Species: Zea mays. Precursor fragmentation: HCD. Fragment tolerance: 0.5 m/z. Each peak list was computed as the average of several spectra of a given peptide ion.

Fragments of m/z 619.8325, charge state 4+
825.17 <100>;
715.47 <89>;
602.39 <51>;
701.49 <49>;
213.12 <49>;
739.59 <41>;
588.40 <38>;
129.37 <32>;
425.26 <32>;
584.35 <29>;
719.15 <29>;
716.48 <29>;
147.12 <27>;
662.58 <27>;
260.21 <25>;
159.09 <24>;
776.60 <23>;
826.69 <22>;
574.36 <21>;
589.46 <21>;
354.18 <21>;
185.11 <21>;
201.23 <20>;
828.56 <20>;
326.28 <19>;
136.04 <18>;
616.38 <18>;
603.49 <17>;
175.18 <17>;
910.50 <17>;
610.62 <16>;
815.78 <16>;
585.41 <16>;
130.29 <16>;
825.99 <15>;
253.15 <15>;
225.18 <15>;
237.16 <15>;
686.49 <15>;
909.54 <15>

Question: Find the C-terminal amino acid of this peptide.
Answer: K (lysine).

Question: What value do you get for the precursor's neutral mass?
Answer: The m/z less the proton mass (1.00728), all multiplied by 4, is 2475.301 Da.

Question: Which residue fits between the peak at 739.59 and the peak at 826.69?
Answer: The separation is 87.10, consistent with serine (S) at residue mass 87.03.

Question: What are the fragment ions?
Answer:
147.12,y1 +K
260.21,y2 +L
739.59,y7
826.69,y8 +S
662.58,y13^2+
719.15,y14^2+ +I
776.60,y15^2+ +D
825.17,y16^2+ +P
588.40,y17^3+ +L
237.16,b2 +VH
602.39,b5 +DSY
715.47,b6 +I
828.56,b7 +L
584.35,b5-18
136.04,imm Y
603.49,b5 13C
716.48,b6 13C

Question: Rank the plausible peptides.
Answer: VHDSYILPDISASDHSPLGLVLK (confidence 0.99)

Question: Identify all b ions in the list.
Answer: b2, b5, b6 and b7.